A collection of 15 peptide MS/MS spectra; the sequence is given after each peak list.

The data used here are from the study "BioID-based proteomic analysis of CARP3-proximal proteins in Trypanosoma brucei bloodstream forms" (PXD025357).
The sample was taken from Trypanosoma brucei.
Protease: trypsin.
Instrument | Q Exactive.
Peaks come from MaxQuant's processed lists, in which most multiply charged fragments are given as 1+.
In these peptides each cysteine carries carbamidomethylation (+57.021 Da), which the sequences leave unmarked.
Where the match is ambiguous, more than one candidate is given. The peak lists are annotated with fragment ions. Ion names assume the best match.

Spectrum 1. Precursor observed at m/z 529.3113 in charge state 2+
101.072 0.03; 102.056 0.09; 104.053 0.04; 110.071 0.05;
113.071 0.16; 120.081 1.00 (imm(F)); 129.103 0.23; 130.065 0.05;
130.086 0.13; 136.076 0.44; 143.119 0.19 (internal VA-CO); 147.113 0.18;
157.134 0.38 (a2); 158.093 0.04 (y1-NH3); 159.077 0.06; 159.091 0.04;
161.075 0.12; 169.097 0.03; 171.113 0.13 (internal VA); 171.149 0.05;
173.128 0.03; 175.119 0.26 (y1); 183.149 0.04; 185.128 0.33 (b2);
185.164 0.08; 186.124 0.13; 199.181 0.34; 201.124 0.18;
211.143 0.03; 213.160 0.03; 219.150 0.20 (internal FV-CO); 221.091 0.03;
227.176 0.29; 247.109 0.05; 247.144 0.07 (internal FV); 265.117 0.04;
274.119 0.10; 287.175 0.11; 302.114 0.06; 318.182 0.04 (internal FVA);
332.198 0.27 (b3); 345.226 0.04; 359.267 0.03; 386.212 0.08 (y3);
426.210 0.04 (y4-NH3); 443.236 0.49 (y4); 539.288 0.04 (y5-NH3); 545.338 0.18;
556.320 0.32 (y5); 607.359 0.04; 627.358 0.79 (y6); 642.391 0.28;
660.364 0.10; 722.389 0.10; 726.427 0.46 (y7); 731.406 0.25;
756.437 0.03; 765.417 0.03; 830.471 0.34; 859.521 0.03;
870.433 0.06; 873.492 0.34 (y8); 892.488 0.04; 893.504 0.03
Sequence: ALFVALGPNR, probability 99%

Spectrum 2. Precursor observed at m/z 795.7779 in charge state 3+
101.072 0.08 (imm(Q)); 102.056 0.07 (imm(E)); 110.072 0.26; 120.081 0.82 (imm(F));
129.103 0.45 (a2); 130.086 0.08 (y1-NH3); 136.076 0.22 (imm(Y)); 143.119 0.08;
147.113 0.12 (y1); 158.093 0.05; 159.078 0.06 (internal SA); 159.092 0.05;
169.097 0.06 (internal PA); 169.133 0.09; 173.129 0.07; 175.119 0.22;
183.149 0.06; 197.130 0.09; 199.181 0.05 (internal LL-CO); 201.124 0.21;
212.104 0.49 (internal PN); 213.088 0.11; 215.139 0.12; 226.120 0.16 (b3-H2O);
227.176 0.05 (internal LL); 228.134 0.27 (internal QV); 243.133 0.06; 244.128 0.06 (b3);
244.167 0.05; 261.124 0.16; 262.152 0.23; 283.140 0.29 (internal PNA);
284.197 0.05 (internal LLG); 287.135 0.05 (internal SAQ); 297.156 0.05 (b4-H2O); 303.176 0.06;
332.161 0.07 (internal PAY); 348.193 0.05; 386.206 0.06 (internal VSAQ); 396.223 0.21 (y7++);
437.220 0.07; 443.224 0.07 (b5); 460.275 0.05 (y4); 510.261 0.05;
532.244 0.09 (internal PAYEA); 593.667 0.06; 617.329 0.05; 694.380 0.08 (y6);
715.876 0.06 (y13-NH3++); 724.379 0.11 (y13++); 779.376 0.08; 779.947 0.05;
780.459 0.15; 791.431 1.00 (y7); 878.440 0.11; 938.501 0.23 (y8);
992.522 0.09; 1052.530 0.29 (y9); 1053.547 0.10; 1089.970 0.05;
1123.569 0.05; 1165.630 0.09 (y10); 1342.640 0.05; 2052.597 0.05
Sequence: GVSAQVLLGLPNALNFPAYEALK, probability 90%

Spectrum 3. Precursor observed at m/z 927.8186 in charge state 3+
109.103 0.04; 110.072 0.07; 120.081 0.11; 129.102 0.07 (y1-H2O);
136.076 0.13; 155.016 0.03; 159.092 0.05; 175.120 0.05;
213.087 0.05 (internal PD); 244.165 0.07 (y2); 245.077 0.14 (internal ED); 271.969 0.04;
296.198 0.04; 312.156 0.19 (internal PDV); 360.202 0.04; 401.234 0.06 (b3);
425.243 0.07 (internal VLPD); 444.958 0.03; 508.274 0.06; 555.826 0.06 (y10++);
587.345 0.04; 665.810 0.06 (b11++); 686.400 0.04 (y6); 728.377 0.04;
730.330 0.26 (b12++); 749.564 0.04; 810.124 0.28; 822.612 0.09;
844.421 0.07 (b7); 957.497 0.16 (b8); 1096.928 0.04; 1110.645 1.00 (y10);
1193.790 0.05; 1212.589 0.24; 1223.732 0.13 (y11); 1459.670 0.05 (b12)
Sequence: IMRPQSMIEEDEVLPDVITVIEPK, probability 90%

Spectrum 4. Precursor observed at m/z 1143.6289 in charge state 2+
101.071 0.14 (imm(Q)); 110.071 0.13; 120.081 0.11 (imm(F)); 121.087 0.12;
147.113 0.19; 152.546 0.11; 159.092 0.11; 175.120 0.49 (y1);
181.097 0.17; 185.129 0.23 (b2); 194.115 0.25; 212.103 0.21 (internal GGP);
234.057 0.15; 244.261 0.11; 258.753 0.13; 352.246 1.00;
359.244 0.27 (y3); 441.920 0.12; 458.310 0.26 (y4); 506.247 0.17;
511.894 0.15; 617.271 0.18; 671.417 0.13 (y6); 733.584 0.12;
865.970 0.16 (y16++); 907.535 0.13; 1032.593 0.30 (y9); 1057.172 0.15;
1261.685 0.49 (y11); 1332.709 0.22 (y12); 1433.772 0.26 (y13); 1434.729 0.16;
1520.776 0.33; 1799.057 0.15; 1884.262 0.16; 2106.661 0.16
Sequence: IALSGGGPLSTATQDFVNVVLAR, probability 90%

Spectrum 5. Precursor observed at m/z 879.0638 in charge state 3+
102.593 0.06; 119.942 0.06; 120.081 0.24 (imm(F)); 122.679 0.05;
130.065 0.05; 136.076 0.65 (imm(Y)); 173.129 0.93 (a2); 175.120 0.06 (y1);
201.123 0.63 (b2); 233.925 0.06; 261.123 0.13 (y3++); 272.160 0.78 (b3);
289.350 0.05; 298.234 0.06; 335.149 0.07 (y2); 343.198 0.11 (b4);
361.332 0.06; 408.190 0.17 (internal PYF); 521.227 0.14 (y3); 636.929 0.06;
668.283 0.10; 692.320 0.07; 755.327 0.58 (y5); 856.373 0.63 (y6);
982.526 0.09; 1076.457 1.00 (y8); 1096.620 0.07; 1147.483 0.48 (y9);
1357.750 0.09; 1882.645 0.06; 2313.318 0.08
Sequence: TVAAPYFFQNYDAAGYTSFWCR, probability 90%

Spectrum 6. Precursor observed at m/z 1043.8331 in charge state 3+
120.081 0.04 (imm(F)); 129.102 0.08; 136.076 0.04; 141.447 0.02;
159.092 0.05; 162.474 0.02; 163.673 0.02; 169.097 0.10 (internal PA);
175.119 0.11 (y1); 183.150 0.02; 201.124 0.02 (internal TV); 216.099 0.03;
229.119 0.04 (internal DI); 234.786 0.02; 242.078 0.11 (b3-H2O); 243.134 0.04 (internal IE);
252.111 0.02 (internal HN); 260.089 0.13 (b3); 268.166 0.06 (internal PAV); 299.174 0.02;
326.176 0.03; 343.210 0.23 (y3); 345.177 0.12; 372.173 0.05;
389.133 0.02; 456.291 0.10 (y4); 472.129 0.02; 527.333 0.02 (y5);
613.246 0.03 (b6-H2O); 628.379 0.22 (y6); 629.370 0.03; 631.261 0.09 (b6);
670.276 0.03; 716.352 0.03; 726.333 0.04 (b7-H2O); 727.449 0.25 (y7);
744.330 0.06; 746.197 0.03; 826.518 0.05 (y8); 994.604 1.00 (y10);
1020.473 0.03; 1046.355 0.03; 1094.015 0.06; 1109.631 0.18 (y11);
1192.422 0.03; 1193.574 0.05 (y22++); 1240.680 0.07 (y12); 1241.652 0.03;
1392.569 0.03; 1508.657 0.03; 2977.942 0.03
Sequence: GSDIEELTVFEESHNAMMDPAVVTALPAR, probability 90%

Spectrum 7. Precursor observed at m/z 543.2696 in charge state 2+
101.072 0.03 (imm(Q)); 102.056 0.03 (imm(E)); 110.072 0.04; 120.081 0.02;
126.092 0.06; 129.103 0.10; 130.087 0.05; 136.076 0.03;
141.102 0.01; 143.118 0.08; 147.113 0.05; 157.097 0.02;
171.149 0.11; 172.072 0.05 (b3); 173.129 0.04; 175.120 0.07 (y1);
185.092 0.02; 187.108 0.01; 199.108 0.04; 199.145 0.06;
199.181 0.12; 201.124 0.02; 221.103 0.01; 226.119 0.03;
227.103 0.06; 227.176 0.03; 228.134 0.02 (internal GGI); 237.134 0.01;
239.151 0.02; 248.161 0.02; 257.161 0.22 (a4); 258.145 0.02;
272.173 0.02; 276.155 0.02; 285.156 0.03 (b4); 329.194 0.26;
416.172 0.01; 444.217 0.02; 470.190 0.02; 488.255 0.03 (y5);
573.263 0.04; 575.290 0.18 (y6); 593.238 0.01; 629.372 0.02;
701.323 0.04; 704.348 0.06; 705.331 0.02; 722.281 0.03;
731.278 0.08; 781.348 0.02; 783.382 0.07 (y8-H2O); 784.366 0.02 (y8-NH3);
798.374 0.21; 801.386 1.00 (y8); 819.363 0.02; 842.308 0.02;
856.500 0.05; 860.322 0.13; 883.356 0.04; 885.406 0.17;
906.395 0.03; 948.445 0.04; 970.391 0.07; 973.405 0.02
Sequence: GGGIPESGAQGR, probability 90%

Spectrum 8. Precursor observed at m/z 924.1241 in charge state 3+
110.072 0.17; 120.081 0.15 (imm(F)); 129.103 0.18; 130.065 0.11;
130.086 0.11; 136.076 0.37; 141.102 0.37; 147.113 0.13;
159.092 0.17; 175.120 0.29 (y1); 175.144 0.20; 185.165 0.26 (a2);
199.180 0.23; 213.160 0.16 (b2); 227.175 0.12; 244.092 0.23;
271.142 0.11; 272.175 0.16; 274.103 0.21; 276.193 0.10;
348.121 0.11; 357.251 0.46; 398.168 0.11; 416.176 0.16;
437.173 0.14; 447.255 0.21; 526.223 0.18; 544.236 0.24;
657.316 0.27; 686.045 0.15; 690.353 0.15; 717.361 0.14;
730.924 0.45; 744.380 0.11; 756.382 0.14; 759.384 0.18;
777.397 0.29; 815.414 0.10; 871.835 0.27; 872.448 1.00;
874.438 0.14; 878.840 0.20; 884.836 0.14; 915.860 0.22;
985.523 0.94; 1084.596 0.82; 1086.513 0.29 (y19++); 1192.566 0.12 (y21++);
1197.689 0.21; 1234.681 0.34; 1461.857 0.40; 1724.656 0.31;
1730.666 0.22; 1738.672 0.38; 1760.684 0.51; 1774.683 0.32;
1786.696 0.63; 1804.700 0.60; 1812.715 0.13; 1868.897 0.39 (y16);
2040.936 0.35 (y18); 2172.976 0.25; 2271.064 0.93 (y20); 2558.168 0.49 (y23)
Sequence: VLSSIVMGDTEERETTSFSTSLPQR, probability 90%

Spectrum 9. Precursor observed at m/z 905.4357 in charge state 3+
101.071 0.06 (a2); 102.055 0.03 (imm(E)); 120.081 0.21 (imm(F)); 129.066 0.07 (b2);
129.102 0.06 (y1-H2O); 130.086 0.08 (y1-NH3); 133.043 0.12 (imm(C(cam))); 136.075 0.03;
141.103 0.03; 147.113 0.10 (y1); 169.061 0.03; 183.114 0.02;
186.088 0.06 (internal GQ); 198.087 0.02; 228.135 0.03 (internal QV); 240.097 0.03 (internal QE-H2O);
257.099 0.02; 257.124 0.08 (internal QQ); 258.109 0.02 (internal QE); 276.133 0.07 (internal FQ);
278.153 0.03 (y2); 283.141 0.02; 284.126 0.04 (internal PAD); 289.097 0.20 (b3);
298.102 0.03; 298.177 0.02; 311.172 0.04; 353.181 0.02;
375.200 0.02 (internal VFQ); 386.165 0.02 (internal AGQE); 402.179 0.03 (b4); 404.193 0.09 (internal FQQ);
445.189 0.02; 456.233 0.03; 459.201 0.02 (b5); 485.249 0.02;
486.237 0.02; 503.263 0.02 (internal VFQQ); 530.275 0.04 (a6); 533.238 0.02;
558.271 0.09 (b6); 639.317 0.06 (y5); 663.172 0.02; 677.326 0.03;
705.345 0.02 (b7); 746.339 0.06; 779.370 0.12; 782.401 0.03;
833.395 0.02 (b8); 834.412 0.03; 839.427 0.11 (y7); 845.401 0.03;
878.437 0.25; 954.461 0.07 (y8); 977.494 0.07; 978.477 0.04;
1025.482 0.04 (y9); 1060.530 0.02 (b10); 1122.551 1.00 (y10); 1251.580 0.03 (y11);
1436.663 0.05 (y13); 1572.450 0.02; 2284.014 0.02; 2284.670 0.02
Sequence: GACIGVFQQVFAGQEPADSLFDVMK, probability 99%

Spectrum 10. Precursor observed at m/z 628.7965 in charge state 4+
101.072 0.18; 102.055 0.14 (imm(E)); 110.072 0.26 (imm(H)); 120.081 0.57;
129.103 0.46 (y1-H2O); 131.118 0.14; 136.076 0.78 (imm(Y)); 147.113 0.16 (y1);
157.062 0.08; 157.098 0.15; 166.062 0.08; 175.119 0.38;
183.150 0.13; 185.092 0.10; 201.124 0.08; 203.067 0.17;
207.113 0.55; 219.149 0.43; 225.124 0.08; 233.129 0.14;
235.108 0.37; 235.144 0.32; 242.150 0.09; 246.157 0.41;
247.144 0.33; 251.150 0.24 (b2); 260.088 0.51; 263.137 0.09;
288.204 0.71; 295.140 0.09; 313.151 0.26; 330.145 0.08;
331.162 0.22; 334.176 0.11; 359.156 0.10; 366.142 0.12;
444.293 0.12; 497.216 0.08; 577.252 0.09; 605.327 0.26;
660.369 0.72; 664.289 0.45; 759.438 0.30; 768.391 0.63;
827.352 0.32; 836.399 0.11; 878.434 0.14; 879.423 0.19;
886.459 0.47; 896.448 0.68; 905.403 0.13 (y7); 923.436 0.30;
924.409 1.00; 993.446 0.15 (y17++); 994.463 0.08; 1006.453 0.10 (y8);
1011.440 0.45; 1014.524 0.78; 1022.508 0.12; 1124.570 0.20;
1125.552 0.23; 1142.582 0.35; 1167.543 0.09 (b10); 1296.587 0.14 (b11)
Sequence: LHIYHGTESEEPITCSTHICK, probability 90%

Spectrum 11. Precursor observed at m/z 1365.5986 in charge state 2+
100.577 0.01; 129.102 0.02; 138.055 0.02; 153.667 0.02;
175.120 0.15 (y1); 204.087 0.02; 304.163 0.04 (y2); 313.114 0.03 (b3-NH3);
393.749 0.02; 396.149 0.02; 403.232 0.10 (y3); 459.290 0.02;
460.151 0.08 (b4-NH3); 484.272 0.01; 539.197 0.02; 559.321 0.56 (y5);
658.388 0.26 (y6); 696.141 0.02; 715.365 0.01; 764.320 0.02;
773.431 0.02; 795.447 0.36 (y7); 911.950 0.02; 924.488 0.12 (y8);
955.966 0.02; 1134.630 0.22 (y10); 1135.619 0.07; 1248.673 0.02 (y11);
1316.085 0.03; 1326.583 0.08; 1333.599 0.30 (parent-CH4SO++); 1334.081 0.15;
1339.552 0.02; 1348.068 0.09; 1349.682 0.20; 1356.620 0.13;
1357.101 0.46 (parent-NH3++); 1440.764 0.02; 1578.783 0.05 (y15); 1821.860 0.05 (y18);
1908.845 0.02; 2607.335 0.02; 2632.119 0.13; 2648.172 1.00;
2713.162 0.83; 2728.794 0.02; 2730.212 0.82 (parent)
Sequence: QSNM[Oxidation]SEESGGEGGDTNPLEHVGVVER, probability 90%

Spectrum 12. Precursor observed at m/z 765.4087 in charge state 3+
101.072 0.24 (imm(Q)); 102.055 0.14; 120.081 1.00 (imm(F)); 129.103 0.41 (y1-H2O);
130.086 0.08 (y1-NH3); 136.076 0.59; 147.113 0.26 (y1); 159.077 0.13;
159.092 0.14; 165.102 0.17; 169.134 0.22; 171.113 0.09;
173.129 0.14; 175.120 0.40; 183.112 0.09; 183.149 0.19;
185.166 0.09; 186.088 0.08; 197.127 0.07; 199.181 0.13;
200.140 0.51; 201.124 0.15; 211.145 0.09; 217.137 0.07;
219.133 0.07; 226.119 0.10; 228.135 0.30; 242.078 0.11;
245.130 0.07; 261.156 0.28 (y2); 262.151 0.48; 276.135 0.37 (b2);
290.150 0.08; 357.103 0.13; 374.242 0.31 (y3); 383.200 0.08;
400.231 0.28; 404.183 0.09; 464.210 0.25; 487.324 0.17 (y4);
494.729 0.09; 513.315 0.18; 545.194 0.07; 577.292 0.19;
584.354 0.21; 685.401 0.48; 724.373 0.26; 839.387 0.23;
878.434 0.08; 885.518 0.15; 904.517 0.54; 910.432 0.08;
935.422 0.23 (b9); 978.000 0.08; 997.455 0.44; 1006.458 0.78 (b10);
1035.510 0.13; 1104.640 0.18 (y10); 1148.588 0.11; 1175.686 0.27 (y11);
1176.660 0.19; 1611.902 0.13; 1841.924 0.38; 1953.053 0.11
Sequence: FQSASSAQQAIASLNGFVILNK, probability 90%

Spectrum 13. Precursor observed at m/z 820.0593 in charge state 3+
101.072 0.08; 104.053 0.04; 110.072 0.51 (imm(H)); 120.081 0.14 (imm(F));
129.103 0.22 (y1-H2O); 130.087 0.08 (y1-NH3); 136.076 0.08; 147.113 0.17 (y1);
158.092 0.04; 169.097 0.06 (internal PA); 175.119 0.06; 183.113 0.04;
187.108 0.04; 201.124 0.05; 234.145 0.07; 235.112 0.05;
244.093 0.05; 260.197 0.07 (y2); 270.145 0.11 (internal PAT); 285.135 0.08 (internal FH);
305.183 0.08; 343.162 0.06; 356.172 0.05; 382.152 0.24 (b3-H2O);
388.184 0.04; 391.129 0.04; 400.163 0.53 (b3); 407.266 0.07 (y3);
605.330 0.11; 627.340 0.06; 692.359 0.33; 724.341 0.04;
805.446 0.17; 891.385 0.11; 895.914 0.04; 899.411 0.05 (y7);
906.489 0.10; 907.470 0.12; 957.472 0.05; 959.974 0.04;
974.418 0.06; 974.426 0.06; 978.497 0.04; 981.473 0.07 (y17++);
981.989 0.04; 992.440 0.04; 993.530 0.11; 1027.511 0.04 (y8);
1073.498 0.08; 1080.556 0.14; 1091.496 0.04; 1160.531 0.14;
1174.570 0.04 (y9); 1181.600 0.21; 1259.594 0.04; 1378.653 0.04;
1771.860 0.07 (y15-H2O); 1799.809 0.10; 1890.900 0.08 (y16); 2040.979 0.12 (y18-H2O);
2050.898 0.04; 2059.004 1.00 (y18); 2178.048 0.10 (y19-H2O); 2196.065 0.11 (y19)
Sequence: DFHPATGTAKEEFKDDFDFIK, probability 99%

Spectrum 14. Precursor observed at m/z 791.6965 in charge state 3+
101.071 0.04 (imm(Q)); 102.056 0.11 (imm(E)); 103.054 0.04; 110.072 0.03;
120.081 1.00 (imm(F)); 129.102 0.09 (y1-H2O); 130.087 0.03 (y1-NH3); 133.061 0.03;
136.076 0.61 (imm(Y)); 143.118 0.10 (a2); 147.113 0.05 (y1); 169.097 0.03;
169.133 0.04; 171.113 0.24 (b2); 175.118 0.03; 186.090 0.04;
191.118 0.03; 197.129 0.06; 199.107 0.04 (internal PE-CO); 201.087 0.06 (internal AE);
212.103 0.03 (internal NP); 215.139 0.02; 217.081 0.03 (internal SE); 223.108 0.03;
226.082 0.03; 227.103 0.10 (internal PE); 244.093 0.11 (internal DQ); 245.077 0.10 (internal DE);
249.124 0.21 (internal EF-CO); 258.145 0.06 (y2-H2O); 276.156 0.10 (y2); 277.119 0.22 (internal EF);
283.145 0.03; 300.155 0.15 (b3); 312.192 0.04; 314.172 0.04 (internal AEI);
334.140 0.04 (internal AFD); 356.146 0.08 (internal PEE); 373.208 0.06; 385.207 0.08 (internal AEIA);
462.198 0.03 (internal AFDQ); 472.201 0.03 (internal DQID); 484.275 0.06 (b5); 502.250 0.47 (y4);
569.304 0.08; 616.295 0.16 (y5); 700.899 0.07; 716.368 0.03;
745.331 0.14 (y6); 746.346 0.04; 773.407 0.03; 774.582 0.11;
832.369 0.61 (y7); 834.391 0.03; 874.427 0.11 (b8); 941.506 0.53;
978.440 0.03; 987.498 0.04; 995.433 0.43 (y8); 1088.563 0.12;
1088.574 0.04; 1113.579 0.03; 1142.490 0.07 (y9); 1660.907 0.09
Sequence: VAEIAFDQIDEFYSENPEEK, probability 99%

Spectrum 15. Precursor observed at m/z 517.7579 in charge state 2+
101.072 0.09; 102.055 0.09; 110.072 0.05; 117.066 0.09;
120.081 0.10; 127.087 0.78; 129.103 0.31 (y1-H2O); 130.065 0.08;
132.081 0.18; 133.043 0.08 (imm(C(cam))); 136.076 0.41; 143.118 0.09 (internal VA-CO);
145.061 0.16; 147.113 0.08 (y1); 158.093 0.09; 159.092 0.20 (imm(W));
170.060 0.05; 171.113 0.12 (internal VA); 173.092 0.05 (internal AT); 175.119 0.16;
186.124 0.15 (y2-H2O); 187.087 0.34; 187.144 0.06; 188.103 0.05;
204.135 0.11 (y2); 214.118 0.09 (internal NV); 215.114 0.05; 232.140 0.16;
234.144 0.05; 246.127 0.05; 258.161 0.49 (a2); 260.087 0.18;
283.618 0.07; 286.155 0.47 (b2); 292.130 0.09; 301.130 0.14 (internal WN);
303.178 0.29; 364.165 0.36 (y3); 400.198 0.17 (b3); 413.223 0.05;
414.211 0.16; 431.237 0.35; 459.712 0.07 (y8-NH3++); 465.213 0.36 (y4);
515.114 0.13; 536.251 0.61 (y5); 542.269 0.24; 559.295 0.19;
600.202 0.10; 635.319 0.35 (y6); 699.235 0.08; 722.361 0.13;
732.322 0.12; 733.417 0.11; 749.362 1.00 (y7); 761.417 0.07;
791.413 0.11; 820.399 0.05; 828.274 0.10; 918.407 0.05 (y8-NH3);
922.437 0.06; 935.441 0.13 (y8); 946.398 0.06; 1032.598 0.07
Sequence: VWNVATCGK, probability 99%